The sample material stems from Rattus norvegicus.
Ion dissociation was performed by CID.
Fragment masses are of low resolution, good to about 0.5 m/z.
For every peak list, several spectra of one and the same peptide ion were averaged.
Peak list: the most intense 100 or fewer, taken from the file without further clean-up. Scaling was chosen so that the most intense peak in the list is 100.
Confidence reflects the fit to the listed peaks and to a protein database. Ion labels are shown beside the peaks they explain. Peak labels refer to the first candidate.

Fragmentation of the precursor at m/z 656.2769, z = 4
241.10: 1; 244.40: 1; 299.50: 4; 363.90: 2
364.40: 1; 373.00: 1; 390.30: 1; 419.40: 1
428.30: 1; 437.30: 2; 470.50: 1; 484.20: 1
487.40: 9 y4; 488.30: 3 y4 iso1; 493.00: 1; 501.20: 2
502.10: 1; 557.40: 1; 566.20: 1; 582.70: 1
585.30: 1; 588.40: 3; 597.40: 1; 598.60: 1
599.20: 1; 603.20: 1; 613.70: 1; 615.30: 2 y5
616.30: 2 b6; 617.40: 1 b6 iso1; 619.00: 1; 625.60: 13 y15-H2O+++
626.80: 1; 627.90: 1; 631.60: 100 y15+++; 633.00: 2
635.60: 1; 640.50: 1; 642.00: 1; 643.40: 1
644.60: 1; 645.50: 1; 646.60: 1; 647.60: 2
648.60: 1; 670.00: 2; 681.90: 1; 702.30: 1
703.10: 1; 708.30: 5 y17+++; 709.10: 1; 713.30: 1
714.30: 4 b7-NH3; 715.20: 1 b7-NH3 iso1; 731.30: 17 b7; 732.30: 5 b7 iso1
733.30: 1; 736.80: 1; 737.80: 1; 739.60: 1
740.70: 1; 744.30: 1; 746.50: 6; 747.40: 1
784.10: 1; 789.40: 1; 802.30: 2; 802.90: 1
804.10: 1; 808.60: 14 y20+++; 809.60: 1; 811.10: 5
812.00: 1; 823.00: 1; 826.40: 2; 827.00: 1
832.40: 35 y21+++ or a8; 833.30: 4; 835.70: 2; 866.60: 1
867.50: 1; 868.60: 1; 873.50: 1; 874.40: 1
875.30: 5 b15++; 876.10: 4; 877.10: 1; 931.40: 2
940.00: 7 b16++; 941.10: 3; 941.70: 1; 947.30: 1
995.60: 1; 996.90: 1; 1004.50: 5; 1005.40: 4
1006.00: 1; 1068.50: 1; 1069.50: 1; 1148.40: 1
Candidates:
1) KAGEDDDEREC[+57.0215]GEEEEEQPSKR (prob. 99%)
Mods: carbamidomethylation on C11 | Share of listed intensity explained: 67% | Stretches of unproven order: K1-A2, G3-D5, E8-E15, P19-R22